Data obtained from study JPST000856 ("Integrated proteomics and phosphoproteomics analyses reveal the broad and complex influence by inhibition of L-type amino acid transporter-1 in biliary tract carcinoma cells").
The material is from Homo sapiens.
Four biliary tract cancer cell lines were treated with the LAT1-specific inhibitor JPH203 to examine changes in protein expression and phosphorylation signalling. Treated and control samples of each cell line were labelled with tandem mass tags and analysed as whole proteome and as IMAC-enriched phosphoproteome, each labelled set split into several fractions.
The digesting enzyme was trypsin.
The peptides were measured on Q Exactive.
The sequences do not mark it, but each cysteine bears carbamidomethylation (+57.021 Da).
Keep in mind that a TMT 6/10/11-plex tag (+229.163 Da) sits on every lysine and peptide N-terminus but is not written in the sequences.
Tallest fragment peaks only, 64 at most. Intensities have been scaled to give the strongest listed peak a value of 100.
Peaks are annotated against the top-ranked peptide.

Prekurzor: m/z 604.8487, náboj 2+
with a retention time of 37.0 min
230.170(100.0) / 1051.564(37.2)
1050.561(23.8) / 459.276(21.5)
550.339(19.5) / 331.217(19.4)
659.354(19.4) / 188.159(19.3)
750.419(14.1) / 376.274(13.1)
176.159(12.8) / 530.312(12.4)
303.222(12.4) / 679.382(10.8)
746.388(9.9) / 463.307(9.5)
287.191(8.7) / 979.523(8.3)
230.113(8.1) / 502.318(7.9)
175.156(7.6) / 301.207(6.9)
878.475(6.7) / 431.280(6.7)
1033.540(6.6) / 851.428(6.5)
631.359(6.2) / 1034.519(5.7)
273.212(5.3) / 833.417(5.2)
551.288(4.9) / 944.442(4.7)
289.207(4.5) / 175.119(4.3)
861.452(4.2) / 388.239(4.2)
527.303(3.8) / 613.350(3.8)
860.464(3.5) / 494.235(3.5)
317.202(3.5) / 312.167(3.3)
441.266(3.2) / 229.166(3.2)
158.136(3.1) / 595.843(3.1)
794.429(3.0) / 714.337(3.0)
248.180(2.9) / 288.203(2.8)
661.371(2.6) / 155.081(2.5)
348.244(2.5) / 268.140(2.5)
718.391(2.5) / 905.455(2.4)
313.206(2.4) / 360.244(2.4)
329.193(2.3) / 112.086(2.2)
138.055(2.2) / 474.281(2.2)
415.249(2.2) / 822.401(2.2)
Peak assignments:
230.17	tag ion
303.22	a1
331.22	b1
376.27	y1
431.28	a2
441.27	b2-18
459.28	b2
463.31	y2
502.32	a3
530.31	b3
550.34	y3
595.84	precursor-18^2
631.36	a4
659.35	b4
661.37	y4-18
679.38	y4
718.39	a5
746.39	b5
750.42	y5
833.42	b6
860.46	y6-18
861.45	y6-17
878.48	y6
Peptide call: TQAESSK
Probability: 0.99
Modifications: only the fixed ones | Formula: C45[13C]8H91N11[15N]2O18 | Calculated monoisotopic mass: 1207.6814 Da | Share of listed intensity explained: 56% | Cleavages seen: 6 of 6 | From protein: Rho-associated protein kinase 2 (ROCK2, O75116) | Taxon: Homo sapiens | Measured neutral mass: 1207.683 Da